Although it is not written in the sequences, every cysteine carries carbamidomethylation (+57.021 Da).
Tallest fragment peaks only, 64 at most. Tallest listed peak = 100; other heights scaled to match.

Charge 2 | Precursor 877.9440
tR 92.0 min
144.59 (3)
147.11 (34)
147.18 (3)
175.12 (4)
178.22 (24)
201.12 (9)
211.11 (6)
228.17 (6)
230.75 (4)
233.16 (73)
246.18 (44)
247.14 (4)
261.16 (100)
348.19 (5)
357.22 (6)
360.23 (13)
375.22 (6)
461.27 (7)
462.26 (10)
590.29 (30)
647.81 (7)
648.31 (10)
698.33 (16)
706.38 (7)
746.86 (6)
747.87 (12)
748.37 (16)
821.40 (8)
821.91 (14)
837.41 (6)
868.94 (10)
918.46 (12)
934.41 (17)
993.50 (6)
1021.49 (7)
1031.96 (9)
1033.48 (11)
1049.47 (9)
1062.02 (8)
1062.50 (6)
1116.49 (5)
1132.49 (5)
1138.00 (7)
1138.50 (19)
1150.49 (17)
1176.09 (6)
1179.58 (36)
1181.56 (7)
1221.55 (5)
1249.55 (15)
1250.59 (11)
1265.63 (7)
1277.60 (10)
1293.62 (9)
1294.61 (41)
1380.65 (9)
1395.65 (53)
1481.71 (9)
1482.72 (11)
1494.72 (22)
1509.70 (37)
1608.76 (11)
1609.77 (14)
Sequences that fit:
1) LFVTN[Deamidated]GERMPFSEVK (firm)
PTMs: deamidation on N5
Molecular formula: C79H123N19O24S
Calculated mass: 1753.8709 Da
Cleavages seen: 11 of 14
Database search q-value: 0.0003
Neutral mass: 1753.873 Da
Peak annotations: 147.11 -> y1; 246.18 -> y2; 375.22 -> y3; 462.26 -> y4; 706.38 -> y6; 837.41 -> y7; 1179.58 -> y10; 590.29 -> y10++; 1294.61 -> y11; 647.81 -> y11++; 1395.65 -> y12; 698.33 -> y12++; 1494.72 -> y13; 747.87 -> y13++; 821.40 -> y14++; 261.16 -> b2; 360.23 -> b3; 461.27 -> b4; 918.46 -> b8; 1293.62 -> b11; 1380.65 -> b12; 1509.70 -> b13; 1608.76 -> b14; 228.17 -> y2-H2O; 357.22 -> y3-H2O; 1277.60 -> y11-NH3; 233.16 -> a2; 1265.63 -> a11; 1481.71 -> a13; 868.94 -> parent-H2O++; 201.12 -> int VT; 247.14 -> int FV; 348.19 -> int FVT; 648.31 -> y11++ M+1; 748.37 -> y13++ M+1; 1482.72 -> a13 M+1; 1609.77 -> b14 M+1

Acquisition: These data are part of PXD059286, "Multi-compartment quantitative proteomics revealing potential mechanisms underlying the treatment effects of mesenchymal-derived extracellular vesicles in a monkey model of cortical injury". Derived from Macaca mulatta. Enzyme: trypsin. The spectra come from Orbitrap Fusion Lumos, and fragmentation was by HCD.